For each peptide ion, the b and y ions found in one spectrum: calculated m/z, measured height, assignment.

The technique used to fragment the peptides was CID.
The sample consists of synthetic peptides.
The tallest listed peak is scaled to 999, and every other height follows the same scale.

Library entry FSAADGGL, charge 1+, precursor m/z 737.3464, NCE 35
235.108 | 30 <b2>
246.145 | 30 <y3>
306.145 | 90 <b3>
361.172 | 999 <y4>
377.182 | 210 <b4>
432.209 | 859 <y5>
492.209 | 220 <b5>
503.246 | 919 <y6>
549.230 | 619 <b6>
590.278 | 100 <y7>
606.252 | 350 <b7>

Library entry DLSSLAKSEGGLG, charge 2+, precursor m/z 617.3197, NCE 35
189.123 | 20 <y2>
229.118 | 60 <b2>
246.145 | 20 <y3>
303.166 | 60 <y4>
316.150 | 50 <b3>
359.690 | 20 <y8 2+>
401.719 | 10 <b8 2+>
403.182 | 20 <b4>
416.232 | 70 <y9 2+>
432.209 | 40 <y5>
459.748 | 20 <y10 2+>
466.240 | 40 <b9 2+>
494.751 | 60 <b10 2+>
503.264 | 180 <y11 2+>
516.266 | 250 <b5>
519.241 | 140 <y6>
523.262 | 160 <b11 2+>
559.806 | 70 <y12 2+>
579.804 | 999 <b12 2+>
587.304 | 290 <b6>
647.336 | 290 <y7>
715.398 | 110 <b7>
718.373 | 679 <y8>
802.430 | 50 <b8>
831.457 | 190 <y9>
918.489 | 100 <y10>
931.473 | 180 <b9>
988.495 | 60 <b10>
1005.521 | 200 <y11>
1045.516 | 240 <b11>

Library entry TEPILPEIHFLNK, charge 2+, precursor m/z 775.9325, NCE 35
441.234 | 20 <b4>
521.308 | 20 <y4>
554.318 | 80 <b5>
555.819 | 40 <y9 2+>
658.367 | 20 <y5>
660.887 | 999 <y11 2+>
997.547 | 410 <y8>
1030.557 | 10 <b9>
1110.631 | 70 <y9>
1320.767 | 40 <y11>

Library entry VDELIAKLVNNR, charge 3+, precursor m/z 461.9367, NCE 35
215.103 | 190 <b2>
289.162 | 10 <y2>
308.182 | 20 <y5 2+>
344.145 | 70 <b3>
372.230 | 80 <y6 2+>
385.226 | 20 <b7 2+>
403.205 | 120 <y3>
407.748 | 240 <y7 2+>
441.768 | 30 <b8 2+>
464.290 | 20 <y8 2+>
491.303 | 10 <b9 2+>
502.273 | 90 <y4>
520.832 | 170 <y9 2+>
570.313 | 40 <b5>
585.354 | 999 <y10 2+>
615.357 | 120 <y5>
641.350 | 20 <b6>
642.867 | 400 <y11 2+>
743.452 | 10 <y6>
769.445 | 20 <b7>
882.529 | 20 <b8>

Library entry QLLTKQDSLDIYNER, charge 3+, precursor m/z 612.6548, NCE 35
242.150 | 44 <b2>
291.138 | 29 <y4 2+>
304.162 | 29 <y2>
347.680 | 73 <y5 2+>
355.234 | 118 <b3>
356.721 | 29 <b6 2+>
405.193 | 206 <y6 2+>
414.235 | 15 <b7 2+>
418.204 | 279 <y3>
456.282 | 15 <b4>
457.751 | 15 <b8 2+>
461.735 | 59 <y7 2+>
505.251 | 162 <y8 2+>
514.293 | 59 <b9 2+>
562.765 | 426 <y9 2+>
571.806 | 162 <b10 2+>
581.268 | 999 <y4>
584.377 | 44 <b5>
626.794 | 29 <y10 2+>
628.348 | 59 <b11 2+>
690.841 | 88 <y11 2+>
694.352 | 382 <y5>
709.880 | 29 <b12 2+>
741.365 | 191 <y12 2+>
797.907 | 646 <y13 2+>
809.379 | 617 <y6>
854.449 | 29 <y14 2+>
914.494 | 29 <b8>
922.463 | 73 <y7>
1009.495 | 103 <y8>
1027.578 | 29 <b9>
1124.522 | 29 <y9>

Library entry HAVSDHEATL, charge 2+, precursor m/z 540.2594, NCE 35
209.103 | 180 <b2>
233.150 | 80 <y2>
304.187 | 20 <y3>
308.172 | 40 <b3>
324.148 | 80 <b6 2+>
388.670 | 529 <b7 2+>
424.188 | 999 <b8 2+>
433.229 | 30 <y4>
474.712 | 939 <b9 2+>
510.231 | 80 <b5>
570.288 | 40 <y5>
647.290 | 100 <b6>
685.315 | 10 <y6>
772.347 | 90 <y7>
776.332 | 90 <b7>
847.369 | 140 <b8>
871.416 | 210 <y8>
942.453 | 80 <y9>

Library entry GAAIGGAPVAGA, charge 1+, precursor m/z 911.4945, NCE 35
414.235 | 859 <y5>
485.272 | 60 <y6>
498.267 | 150 <b7>
542.293 | 60 <y7>
595.320 | 40 <b8>
599.315 | 190 <y8>
694.388 | 500 <b9>
712.399 | 210 <y9>
765.425 | 999 <b10>
783.436 | 120 <y10>
822.447 | 360 <b11>
854.473 | 30 <y11>

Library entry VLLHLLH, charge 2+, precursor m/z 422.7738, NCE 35
156.077 | 140 <y1>
213.160 | 589 <b2>
260.156 | 80 <y4 2+>
269.161 | 60 <y2>
316.698 | 549 <y5 2+>
326.244 | 40 <b3>
373.240 | 340 <y6 2+>
382.245 | 120 <y3>
463.303 | 40 <b4>
519.304 | 350 <y4>
576.387 | 60 <b5>
632.388 | 999 <y5>
689.471 | 180 <b6>
745.472 | 40 <y6>

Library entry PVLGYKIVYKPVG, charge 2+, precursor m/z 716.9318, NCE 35
272.160 | 380 <y3>
310.213 | 60 <b3>
367.234 | 30 <b4>
388.239 | 10 <y7 2+>
400.255 | 110 <y4>
452.287 | 30 <y8 2+>
517.308 | 10 <b9 2+>
530.297 | 90 <b5>
562.329 | 30 <y10 2+>
563.319 | 120 <y5>
581.355 | 110 <b10 2+>
618.871 | 360 <y11 2+>
629.882 | 120 <b11 2+>
658.392 | 140 <b6>
662.387 | 130 <y6>
668.405 | 90 <y12 2+>
679.416 | 579 <b12 2+>
771.476 | 190 <b7>
775.471 | 140 <y7>
870.545 | 410 <b8>
903.566 | 130 <y8>
1033.608 | 480 <b9>
1066.630 | 50 <y9>
1123.651 | 140 <y10>
1161.703 | 999 <b10>
1236.735 | 100 <y11>

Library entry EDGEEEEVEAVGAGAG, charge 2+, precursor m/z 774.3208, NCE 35
275.135 | 19 <y4>
332.156 | 370 <y5>
431.225 | 111 <y6>
502.262 | 203 <y7>
560.183 | 37 <b5>
631.305 | 370 <y8>
689.226 | 130 <b6>
730.373 | 167 <y9>
818.269 | 148 <b7>
859.416 | 74 <y10>
917.337 | 462 <b8>
988.458 | 55 <y11>
1046.380 | 296 <b9>
1117.417 | 222 <b10>
1216.485 | 999 <b11>
1273.507 | 55 <b12>
1344.544 | 167 <b13>
1401.565 | 19 <b14>